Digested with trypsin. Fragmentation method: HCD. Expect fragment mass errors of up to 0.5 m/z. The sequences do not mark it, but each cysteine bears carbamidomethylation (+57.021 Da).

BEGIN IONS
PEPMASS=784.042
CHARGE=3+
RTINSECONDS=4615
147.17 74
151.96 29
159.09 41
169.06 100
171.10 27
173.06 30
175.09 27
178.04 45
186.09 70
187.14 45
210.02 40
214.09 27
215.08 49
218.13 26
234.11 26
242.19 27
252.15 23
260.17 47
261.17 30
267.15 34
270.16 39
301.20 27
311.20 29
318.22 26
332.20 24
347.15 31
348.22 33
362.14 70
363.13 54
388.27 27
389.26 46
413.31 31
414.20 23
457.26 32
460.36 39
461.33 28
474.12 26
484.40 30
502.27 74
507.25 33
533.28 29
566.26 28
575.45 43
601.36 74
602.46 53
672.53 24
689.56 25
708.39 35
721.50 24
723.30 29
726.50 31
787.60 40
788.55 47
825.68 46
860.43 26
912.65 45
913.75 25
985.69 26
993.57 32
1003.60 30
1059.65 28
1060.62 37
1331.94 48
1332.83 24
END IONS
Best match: GQPATM[+15.9949]GCSISNAFSHIDISLK, probability 0.99
Formula: C99H160N28O34S2; Theoretical neutral mass: 2349.1093 Da; Backbone bonds with an ion: 12 of 21; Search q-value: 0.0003; Order taken from the database: G1-Q2, P3-S9, S11-N12, H16-I17
Peaks accounted for: 147.17 = y1, 260.17 = y2, 347.15 = y3, 460.36 = y4, 575.45 = y5, 825.68 = y7, 413.31 = y7^2, 912.65 = y8, 1059.65 = y9, 566.26 = y10^2, 1331.94 = y12, 723.30 = y13^2, 186.09 = b2, 242.19 = y2-18, 913.75 = y8 M+1, 1332.83 = y12 M+1